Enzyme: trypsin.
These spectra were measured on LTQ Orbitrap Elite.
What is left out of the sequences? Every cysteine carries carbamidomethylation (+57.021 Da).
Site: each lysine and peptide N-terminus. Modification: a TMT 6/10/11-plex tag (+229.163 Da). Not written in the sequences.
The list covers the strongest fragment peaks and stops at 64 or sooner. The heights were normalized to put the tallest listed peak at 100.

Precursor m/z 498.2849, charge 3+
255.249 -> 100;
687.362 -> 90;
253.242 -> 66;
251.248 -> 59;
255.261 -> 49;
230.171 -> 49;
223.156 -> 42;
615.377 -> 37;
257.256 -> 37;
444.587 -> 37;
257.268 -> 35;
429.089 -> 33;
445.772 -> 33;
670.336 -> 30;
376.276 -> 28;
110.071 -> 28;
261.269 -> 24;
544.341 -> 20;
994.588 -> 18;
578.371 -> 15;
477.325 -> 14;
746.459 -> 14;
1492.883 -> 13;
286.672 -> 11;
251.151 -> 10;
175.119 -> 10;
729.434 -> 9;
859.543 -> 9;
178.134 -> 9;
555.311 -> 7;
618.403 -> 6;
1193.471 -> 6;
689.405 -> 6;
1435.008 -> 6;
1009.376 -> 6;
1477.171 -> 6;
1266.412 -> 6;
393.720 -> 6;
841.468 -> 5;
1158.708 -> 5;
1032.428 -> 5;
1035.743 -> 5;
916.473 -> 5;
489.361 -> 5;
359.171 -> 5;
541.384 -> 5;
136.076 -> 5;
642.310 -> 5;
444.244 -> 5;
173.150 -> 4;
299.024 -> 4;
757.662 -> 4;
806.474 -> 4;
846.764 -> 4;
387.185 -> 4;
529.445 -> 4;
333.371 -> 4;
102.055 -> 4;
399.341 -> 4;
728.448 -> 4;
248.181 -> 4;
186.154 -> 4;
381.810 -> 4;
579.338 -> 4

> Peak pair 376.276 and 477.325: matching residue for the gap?
The match is threonine (T): gap 101.049, residue mass 101.048.

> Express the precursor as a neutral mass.
Result 1491.833 Da; calc: (m/z − 1.00728) × 3.

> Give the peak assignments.
mz,ion
102.055,E immonium
230.171,intact tag
286.672,b3++
376.276,y1
393.720,b5++
477.325,y2
544.341,a3
555.311,b3-NH3
578.371,y3
670.336,b4-NH3
687.362,b4
689.405,y4-H2O

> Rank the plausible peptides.
RGEDVETTK
Est. probability: 0.99
Other candidates: none close

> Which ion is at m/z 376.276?
m/z: 376.276 | Ion: y1 | Description: the last residue (K), charge 1+

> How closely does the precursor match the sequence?
By calculation the m/z is 498.2839, which means an error of +2.0 ppm.

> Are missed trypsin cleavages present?
1, on the C-terminal side of R1.

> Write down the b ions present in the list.
b3, b4 and b5.